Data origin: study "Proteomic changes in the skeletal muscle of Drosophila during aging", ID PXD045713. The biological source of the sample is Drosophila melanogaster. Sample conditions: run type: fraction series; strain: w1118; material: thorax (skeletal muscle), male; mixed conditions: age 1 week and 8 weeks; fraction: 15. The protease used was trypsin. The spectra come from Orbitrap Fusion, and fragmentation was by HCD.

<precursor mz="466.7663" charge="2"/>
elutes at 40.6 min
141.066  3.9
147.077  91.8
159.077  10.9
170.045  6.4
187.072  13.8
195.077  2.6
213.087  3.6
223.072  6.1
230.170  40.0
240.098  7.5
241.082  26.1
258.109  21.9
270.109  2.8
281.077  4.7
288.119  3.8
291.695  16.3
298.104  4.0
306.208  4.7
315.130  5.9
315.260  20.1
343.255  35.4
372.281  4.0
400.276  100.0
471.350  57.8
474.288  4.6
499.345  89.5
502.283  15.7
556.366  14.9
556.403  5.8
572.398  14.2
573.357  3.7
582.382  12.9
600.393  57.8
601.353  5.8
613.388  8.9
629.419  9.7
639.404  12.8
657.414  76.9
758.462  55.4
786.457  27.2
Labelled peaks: 147.077: y1; 343.255: b1; 400.276: b2; 499.345: b3; 600.393: b4; 657.414: b5; 786.457: b6; 258.109: y2-18; 315.130: y3-18; 582.382: b4-18; 639.404: b5-18; 315.260: a1; 372.281: a2; 471.350: a3; 572.398: a4; 629.419: a5; 758.462: a6; 141.066: internal-TG-18; 159.077: internal-TG; 187.072: internal-GE; 270.109: internal-TGE-18; 288.119: internal-TGE; 230.170: tag ion
Proposed sequence: [TMT6plex]-LGVTGEQ
Confidence in the match: confident
Mass error: +0.3 ppm | Intensity explained: 84% | Cleavages seen: 6 of 6 | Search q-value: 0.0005 | From protein: Phosphate carrier protein, mitochondrial (Mpcp1, Q7JUS9) | Observed mass: 931.518 Da | Order not shown by the fragments: none